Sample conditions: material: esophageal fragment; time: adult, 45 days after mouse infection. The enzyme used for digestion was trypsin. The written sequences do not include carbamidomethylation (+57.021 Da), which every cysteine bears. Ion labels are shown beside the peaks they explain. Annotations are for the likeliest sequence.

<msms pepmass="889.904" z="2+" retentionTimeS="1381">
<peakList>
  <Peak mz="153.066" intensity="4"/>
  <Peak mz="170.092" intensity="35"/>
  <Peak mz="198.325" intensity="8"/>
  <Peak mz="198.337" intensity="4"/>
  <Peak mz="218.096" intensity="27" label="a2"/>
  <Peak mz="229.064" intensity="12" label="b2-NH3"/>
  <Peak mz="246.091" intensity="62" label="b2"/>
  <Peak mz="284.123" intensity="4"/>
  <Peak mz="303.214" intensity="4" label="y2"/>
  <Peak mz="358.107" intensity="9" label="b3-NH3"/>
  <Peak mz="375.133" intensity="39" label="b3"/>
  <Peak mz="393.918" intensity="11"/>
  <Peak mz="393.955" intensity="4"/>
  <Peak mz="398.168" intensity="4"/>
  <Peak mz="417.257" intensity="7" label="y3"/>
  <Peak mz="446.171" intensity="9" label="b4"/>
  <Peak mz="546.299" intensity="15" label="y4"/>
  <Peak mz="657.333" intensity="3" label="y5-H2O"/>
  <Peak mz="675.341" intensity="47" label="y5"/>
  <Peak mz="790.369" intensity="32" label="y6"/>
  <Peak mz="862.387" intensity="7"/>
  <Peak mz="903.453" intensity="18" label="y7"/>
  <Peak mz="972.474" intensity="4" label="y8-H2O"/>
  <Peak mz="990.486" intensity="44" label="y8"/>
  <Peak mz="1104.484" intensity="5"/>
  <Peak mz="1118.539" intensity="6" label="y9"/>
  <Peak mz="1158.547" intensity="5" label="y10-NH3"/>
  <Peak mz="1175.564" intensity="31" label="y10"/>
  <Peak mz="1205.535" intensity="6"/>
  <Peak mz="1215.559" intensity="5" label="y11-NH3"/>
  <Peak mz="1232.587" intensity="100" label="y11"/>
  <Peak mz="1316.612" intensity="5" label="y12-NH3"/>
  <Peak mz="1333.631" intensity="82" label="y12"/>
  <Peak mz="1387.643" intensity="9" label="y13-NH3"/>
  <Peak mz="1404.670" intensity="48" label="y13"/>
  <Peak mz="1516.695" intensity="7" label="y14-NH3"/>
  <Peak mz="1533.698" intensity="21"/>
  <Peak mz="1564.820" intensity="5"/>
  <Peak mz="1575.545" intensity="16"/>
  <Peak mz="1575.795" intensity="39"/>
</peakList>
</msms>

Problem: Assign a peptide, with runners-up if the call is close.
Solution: NMEATGGQSIDEENRK, 0.99

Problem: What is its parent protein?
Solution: LIM zinc-binding domain-containing protein (A0A3Q0KKZ5), residues 175 to 190.

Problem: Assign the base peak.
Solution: You are looking at y11 at m/z 1232.587, which corresponds to the last 11 residues (GGQSIDEENRK), charge 1+.